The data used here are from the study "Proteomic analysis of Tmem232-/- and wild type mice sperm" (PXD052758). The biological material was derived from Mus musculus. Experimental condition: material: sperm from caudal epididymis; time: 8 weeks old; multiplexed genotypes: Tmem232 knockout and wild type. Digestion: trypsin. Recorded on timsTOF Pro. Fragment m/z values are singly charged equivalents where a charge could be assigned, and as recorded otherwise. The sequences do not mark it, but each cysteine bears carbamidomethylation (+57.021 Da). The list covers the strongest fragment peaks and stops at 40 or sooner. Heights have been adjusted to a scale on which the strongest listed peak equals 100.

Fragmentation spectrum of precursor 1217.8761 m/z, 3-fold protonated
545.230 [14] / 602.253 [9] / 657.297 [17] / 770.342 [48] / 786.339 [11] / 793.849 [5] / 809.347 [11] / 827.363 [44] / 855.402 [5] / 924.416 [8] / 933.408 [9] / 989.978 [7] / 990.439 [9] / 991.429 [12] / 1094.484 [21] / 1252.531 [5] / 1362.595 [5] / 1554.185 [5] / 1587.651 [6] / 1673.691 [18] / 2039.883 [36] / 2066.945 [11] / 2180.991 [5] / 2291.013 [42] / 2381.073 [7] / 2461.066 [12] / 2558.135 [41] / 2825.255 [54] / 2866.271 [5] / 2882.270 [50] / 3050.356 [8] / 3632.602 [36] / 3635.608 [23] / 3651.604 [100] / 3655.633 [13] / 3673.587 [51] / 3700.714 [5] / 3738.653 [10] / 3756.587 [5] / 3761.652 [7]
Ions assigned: 657.297 [y5], 786.339 [y6 +E], 933.408 [y7 +F], 990.439 [y8 +G], 1252.531 [y10 +DF], 1673.691 [y15], 2039.883 [y19], 2291.013 [y22 +PPG], 2461.066 [y24 +P(ox)G], 2558.135 [y25 +P], 2825.255 [y28 +PP(ox)G], 2882.270 [y29 +G], 3050.356 [y31 +PA], 1554.185 [y32 2+ +G], 545.230 [b6], 602.253 [b7 +G], 770.342 [b9 +PA], 827.363 [b10 +G], 924.416 [b11 +P], 1094.484 [b13 +P(ox)G], 2866.271 [b32], 809.347 [b10-H2O], 3651.604 [prec]
Candidate peptides:
#1 GSQGSQGPAGPP(ox)GPP(ox)GPPGPP(ox)GVSGGGYDFGFEGDFYR - outside chance
#2 GSQGSQGPAGPP(ox)GPPGPP(ox)GPP(ox)GVSGGGYDFGFEGDFYR - outside chance
The fragments leave the site open.